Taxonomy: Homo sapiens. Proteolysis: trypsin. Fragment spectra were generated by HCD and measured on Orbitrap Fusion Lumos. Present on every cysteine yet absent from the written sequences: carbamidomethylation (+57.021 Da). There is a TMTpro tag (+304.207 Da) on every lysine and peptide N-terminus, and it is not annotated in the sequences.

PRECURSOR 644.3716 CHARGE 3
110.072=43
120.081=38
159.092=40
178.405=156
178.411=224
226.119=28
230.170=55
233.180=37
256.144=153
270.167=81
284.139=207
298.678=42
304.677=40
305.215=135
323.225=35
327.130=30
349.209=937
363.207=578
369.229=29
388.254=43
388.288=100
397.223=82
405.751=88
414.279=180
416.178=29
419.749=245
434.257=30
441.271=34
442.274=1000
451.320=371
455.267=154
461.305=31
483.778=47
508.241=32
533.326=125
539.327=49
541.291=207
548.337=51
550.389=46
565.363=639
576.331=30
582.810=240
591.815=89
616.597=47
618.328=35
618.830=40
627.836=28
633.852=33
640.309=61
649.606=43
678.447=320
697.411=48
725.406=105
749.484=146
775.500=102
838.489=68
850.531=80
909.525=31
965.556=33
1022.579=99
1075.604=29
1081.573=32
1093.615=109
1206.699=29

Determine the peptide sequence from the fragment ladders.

The precursor ion (m/z 644.3716, charge 3+) has a neutral mass of 1930.093 Da.

Reading from the C-terminal end, the y series starts at water plus a proton (19.018):
y1 451.320: +432.302 = K(+304.21)
y2 565.363: +114.043 = N
y3 678.447: +113.084 = L/I
y4 749.484: +71.037 = A
y5 850.531: +101.047 = T
y6 965.556: +115.025 = D
y7 1022.579: +57.023 = G
y8 1093.615: +71.036 = A
y9 1206.699: +113.084 = L/I
Step from the final y ion to the whole peptide (MH+): 724.40 = an unread stretch

The b ladder begins at 1.007 (a proton) and is read from the N-terminus:
b1 442.274: +441.267 = H with the terminal +304.21
b2 539.327: +97.053 = P
b3 725.406: +186.079 = W
b4 838.489: +113.083 = L/I
b5 909.525: +71.036 = A
b7 1081.573: +172.048 = a gap consistent with D + G

The assignment is HPWIAGDTALNK, and calculation gives its mass as 1930.092 Da. The mass differences alone cannot distinguish L from I.

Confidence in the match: secure, 99%
Explained peaks: {"imm H": 110.072, "imm W": 159.092, "int. PW-CO": 256.144, "b2++": 270.167, "int. PW": 284.139, "cleaved tag": 305.215, "b3++": 363.207, "int. PWI": 397.223, "a1+": 414.279, "b4++": 419.749, "b1+": 442.274, "y1+": 451.320, "b5++": 455.267, "b6++": 483.778, "b2+": 539.327, "b7++": 541.291, "y2-NH3+": 548.337, "y2+": 565.363, "b8-H2O++": 582.810, "b8++": 591.815, "b9-H2O++": 618.328, "b9-H2O++ isotope": 618.830, "int. PWIAGD": 640.309, "y3+": 678.447, "a3+": 697.411, "b3+": 725.406, "y4+": 749.484, "b4+": 838.489, "y5+": 850.531, "b5+": 909.525, "y6+": 965.556, "y7+": 1022.579, "y8-H2O+": 1075.604, "b7+": 1081.573, "y8+": 1093.615, "y9+": 1206.699}